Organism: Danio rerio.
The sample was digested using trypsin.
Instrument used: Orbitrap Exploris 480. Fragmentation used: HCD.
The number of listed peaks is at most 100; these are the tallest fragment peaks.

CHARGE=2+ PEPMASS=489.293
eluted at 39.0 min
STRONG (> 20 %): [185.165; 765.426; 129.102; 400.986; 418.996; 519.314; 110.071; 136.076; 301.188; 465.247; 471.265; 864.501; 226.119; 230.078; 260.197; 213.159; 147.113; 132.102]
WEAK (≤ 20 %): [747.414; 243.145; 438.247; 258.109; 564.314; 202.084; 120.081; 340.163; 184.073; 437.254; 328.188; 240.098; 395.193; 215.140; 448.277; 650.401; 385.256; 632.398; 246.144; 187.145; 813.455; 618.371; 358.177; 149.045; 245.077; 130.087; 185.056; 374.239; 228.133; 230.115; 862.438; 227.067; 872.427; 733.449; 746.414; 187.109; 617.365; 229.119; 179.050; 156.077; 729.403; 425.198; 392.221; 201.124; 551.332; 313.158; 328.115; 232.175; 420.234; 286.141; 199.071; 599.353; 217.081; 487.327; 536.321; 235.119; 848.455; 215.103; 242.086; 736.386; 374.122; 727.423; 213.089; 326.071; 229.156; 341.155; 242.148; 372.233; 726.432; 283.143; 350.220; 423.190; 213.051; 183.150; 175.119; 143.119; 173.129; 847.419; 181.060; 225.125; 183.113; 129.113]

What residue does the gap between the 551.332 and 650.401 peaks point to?
The residue mass of valine (V) is 99.068, which matches the gap of 99.069.

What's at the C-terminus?
It is lysine (K).

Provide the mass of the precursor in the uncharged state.
Take the m/z, subtract 1.00728, multiply what remains by 2, and you get 976.571 Da.

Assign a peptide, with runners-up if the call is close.
IVDVLHPGK
Reliability: 99%

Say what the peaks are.
ion	m/z
y(1)	147.11
y(3)	301.19
y(4)	438.25
y(5)	551.33
y(6)	650.40
y(7)	765.43
y(8)	864.50
b(2)	213.16
b(3)	328.19
y(1)-H2O	129.10
y(1)-NH3	130.09
y(2)-NH3	187.11
y(4)-H2O	420.23
y(7)-H2O	747.41
a(2)	185.17
VLH internal	350.22
DVLH internal	465.25
H immonium	110.07

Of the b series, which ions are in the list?
b2 and b3.

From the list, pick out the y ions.
y1, y3, y4, y5, y6, y7 and y8.